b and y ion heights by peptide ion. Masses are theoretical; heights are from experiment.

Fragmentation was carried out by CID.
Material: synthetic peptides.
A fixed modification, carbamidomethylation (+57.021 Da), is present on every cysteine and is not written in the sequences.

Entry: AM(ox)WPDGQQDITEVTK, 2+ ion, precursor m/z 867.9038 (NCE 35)
x:248.160 | h:1 | ann:y2
x:347.229 | h:2 | ann:y3
x:405.159 | h:12 | ann:b3
x:467.248 | h:1 | ann:y8²⁺
x:476.271 | h:2 | ann:y4
x:502.212 | h:1 | ann:b4
x:531.277 | h:1 | ann:y9²⁺
x:559.788 | h:1 | ann:y10²⁺
x:577.319 | h:10 | ann:y5
x:617.239 | h:3 | ann:b5
x:617.302 | h:3 | ann:y11²⁺
x:665.828 | h:12 | ann:y12²⁺
x:674.260 | h:2 | ann:b6
x:690.403 | h:4 | ann:y6
x:758.868 | h:100 | ann:y13²⁺
x:802.319 | h:5 | ann:b7
x:805.430 | h:5 | ann:y7
x:832.385 | h:4 | ann:y14²⁺
x:930.377 | h:2 | ann:b8
x:933.489 | h:8 | ann:y8
x:1045.404 | h:3 | ann:b9
x:1061.547 | h:2 | ann:y9
x:1118.569 | h:11 | ann:y10
x:1158.488 | h:6 | ann:b10
x:1233.596 | h:3 | ann:y11
x:1259.536 | h:2 | ann:b11
x:1330.649 | h:69 | ann:y12
x:1388.579 | h:4 | ann:b12
x:1487.647 | h:5 | ann:b13
x:1516.728 | h:8 | ann:y13
x:1588.695 | h:3 | ann:b14

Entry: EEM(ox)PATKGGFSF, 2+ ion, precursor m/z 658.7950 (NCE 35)
x:253.118 | h:20 | ann:y2
x:259.092 | h:5 | ann:b2
x:372.190 | h:1 | ann:y7²⁺
x:400.187 | h:4 | ann:y3
x:402.184 | h:1 | ann:b7²⁺
x:406.128 | h:15 | ann:b3
x:430.695 | h:1 | ann:b8²⁺
x:456.235 | h:6 | ann:y9²⁺
x:457.208 | h:5 | ann:y4
x:459.205 | h:3 | ann:b9²⁺
x:503.181 | h:2 | ann:b4
x:514.230 | h:9 | ann:y5
x:529.752 | h:27 | ann:y10²⁺
x:532.740 | h:4 | ann:b10²⁺
x:574.218 | h:4 | ann:b5
x:576.255 | h:24 | ann:b11²⁺
x:594.274 | h:3 | ann:y11²⁺
x:642.325 | h:65 | ann:y6
x:675.265 | h:8 | ann:b6
x:743.372 | h:31 | ann:y7
x:803.360 | h:2 | ann:b7
x:814.409 | h:3 | ann:y8
x:860.382 | h:1 | ann:b8
x:911.462 | h:100 | ann:y9
x:917.403 | h:1 | ann:b9
x:1058.498 | h:6 | ann:y10
x:1064.472 | h:11 | ann:b10
x:1151.504 | h:1 | ann:b11
x:1187.540 | h:2 | ann:y11

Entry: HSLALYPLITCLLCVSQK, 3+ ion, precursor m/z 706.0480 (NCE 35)
x:205.113 | h:1 | ann:b4²⁺
x:225.098 | h:1 | ann:b2
x:231.140 | h:1 | ann:y4²⁺
x:275.171 | h:6 | ann:y2
x:311.155 | h:1 | ann:y5²⁺
x:338.182 | h:1 | ann:b3
x:343.187 | h:1 | ann:b6²⁺
x:362.203 | h:45 | ann:y3
x:367.697 | h:1 | ann:y6²⁺
x:391.713 | h:5 | ann:b7²⁺
x:409.219 | h:1 | ann:b4
x:424.239 | h:2 | ann:y7²⁺
x:448.255 | h:2 | ann:b8²⁺
x:461.272 | h:21 | ann:y4
x:504.254 | h:4 | ann:y8²⁺
x:504.797 | h:14 | ann:b9²⁺
x:522.303 | h:4 | ann:b5
x:555.321 | h:21 | ann:b10²⁺
x:611.320 | h:6 | ann:y10²⁺
x:621.302 | h:53 | ann:y5
x:635.337 | h:12 | ann:b11²⁺
x:685.367 | h:44 | ann:b6
x:691.879 | h:51 | ann:b12²⁺
x:716.389 | h:6 | ann:y12²⁺
x:734.387 | h:25 | ann:y6
x:748.421 | h:40 | ann:b13²⁺
x:828.436 | h:27 | ann:b14²⁺
x:847.471 | h:10 | ann:y7
x:854.462 | h:4 | ann:y14²⁺
x:877.970 | h:100 | ann:b15²⁺
x:895.504 | h:13 | ann:b8
x:921.486 | h:36 | ann:b16²⁺
x:946.523 | h:3 | ann:y16²⁺
x:985.516 | h:28 | ann:b17²⁺
x:1007.501 | h:10 | ann:y8
x:1008.588 | h:10 | ann:b9
x:1108.549 | h:9 | ann:y9
x:1109.635 | h:7 | ann:b10
x:1221.633 | h:3 | ann:y10
x:1269.666 | h:1 | ann:b11
x:1334.717 | h:1 | ann:y11
x:1382.750 | h:1 | ann:b12
x:1431.770 | h:1 | ann:y12
x:1495.834 | h:1 | ann:b13
x:1655.865 | h:1 | ann:b14

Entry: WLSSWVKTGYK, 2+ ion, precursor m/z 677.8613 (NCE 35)
x:300.171 | h:12 | ann:b2
x:310.176 | h:2 | ann:y2
x:348.208 | h:1 | ann:y6²⁺
x:367.198 | h:4 | ann:y3
x:387.203 | h:9 | ann:b3
x:441.248 | h:4 | ann:y7²⁺
x:444.242 | h:1 | ann:b7²⁺
x:468.245 | h:12 | ann:y4
x:474.235 | h:1 | ann:b4
x:484.764 | h:2 | ann:y8²⁺
x:523.277 | h:1 | ann:b9²⁺
x:528.280 | h:41 | ann:y9²⁺
x:584.822 | h:14 | ann:y10²⁺
x:596.340 | h:11 | ann:y5
x:604.809 | h:2 | ann:b10²⁺
x:660.314 | h:24 | ann:b5
x:695.409 | h:22 | ann:y6
x:759.382 | h:5 | ann:b6
x:881.488 | h:15 | ann:y7
x:887.477 | h:2 | ann:b7
x:968.520 | h:19 | ann:y8
x:988.525 | h:2 | ann:b8
x:1045.547 | h:2 | ann:b9
x:1055.552 | h:100 | ann:y9
x:1168.636 | h:5 | ann:y10
x:1208.610 | h:7 | ann:b10